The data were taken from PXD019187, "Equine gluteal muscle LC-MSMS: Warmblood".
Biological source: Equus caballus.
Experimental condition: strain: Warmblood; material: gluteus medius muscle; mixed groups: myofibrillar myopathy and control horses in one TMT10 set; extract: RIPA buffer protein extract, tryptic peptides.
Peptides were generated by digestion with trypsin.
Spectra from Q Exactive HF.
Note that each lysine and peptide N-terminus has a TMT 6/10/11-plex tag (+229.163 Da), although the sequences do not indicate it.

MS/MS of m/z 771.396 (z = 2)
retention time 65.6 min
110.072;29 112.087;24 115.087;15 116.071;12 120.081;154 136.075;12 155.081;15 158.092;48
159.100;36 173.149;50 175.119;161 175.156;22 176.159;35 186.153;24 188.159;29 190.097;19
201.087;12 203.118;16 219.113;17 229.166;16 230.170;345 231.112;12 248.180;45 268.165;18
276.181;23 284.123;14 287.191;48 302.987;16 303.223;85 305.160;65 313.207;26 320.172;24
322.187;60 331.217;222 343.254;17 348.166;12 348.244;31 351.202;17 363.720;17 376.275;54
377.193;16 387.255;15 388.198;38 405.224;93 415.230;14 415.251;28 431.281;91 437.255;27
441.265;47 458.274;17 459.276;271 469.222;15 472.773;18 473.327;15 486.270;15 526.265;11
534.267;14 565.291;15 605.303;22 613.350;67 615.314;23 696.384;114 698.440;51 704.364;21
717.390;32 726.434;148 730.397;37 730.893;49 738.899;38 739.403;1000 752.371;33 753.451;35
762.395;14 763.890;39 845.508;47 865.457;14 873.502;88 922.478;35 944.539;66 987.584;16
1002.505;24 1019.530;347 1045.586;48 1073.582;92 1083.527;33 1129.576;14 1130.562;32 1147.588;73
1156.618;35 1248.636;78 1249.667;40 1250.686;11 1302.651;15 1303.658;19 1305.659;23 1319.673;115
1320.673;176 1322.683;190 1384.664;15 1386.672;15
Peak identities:
m/z 112.09: immonium R-NH3
m/z 120.08: immonium F
m/z 158.09: y1-NH3
m/z 175.12: y1
m/z 230.17: tag ion
m/z 268.17: int(PGL)
m/z 303.22: a1
m/z 305.16: y2-NH3
m/z 322.19: y2
m/z 331.22: b1
m/z 405.22: y3-CH4SO
m/z 431.28: a2
m/z 441.27: b2-H2O
m/z 459.28: b2
m/z 469.22: y3
m/z 486.27: int(PGLFA)
m/z 534.27: y4-CH4SO
m/z 605.30: y5-CH4SO
m/z 613.35: b4
m/z 615.31: int(PGLFAE)
m/z 698.44: a5
m/z 726.43: b5
m/z 739.40: precursor-CH4SO++
m/z 752.37: y6-CH4SO
m/z 762.40: precursor-H2O++
m/z 845.51: a6
m/z 865.46: y7-CH4SO
m/z 873.50: b6
m/z 922.48: y8-CH4SO
m/z 944.54: b7
m/z 1019.53: y9-CH4SO
m/z 1045.59: a8
m/z 1073.58: b8
m/z 1083.53: y9
m/z 1147.59: y10-CH4SO
m/z 1156.62: b9-CH4SO
Putative IDs:
1) TQPGLFAEM(+15.99)FR (0.99)
Calculated mass: 1540.7911 Da | Bond coverage: 9 of 10 | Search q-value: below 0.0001 | Measured neutral mass: 1540.777 Da | Residues the ladder does not order: P3-G4